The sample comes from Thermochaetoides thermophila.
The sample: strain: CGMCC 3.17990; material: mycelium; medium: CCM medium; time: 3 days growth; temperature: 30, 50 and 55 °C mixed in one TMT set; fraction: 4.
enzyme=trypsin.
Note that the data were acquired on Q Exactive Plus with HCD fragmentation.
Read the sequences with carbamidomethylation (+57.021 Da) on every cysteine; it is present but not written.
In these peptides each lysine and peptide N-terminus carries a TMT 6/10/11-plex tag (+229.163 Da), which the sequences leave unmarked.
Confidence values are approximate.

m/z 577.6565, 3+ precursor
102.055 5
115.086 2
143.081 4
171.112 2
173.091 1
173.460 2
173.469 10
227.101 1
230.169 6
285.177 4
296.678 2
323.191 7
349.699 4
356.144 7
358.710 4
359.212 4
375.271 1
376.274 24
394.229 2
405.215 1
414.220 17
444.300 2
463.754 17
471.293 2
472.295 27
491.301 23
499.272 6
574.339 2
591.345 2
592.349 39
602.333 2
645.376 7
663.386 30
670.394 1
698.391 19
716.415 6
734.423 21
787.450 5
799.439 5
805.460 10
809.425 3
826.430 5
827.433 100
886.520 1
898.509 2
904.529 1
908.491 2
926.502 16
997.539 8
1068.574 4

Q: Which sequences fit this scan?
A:
* EIPEEVAAATDK (prob. 99%)

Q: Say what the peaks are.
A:
  102.055 E immonium
  115.086 int(AA-28)
  143.081 int(AA)
  171.112 int(VA)
  173.091 int(AT)
  227.101 int(PE)
  230.169 cleaved tag
  296.678 y3^2+
  323.191 y4-18^2+
  356.144 int(PEE)
  358.710 y5-18^2+
  359.212 b1
  376.274 y1
  394.229 y6-18^2+
  444.300 a2
  472.295 b2
  491.301 y2
  574.339 y3-18
  592.349 y3
  645.376 y4-18
  663.386 y4
  670.394 a4
  698.391 b4
  716.415 y5-18
  734.423 y5
  787.450 y6-18
  799.439 a5
  805.460 y6
  809.425 b5-18
  827.433 b5
  886.520 y7-18
  898.509 a6
  904.529 y7
  908.491 b6-18
  926.502 b6
  997.539 b7
  1068.574 b8

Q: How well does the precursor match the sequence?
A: Compared with the calculated m/z (577.6574), the error amounts to -1.6 ppm.

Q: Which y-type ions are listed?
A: y1, y2, y3, y4, y5, y6 and y7.